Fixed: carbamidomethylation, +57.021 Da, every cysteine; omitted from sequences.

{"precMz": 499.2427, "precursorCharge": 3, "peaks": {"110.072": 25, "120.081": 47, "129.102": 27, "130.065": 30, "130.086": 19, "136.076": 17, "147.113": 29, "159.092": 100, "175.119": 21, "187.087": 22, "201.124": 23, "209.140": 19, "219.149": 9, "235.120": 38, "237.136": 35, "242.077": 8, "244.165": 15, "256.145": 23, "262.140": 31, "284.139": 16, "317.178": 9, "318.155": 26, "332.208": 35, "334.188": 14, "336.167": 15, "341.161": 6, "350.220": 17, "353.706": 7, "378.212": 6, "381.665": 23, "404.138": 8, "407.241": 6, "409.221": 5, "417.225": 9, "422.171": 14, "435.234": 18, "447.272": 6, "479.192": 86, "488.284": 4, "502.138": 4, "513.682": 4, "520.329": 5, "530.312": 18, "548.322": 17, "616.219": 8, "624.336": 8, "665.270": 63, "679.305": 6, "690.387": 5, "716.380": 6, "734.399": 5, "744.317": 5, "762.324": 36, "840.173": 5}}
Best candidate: TPHVLWPWGCDK
Confidence: very high, 99%
Bond coverage: 9 of 11; Protein: Epididymis-specific alpha-mannosidase (Man2b2, O54782); Position in protein: 279-290; Taxon: Mus musculus; Measured neutral mass: 1494.706 Da
Fragment matches:
110.072	Imm-H
129.102	y1-H2O+
130.086	y1-NH3+
147.113	y1+
159.092	Imm-W
209.140	int HV-CO
235.120	int PH
237.136	int HV
256.145	int WP-CO
262.140	y2+
284.139	int WP
318.155	b3-H2O+
334.188	int PHV
336.167	b3+
341.161	int PWG
350.220	int HVL
381.665	y6++
404.138	int WGC
407.241	a4+
417.225	b4-H2O+
422.171	y3+
435.234	b4+
447.272	int PHVL
479.192	y4+
530.312	b5-H2O+
548.322	b5+
616.219	int PWGCD
665.270	y5+
734.399	b6+
744.317	y6-H2O+
762.324	y6+

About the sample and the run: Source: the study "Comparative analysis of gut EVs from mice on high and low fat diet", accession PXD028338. Biological source: Mus musculus. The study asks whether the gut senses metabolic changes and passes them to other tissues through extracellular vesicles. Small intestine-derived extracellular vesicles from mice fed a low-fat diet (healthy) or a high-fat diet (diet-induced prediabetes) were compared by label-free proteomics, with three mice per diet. Sample details: material: small intestine-derived extracellular vesicles; treatment: high-fat diet; extract: ultracentrifugation and sucrose cushion EV pellet. Enzyme used for proteolysis: trypsin. Measured on Q Exactive HF.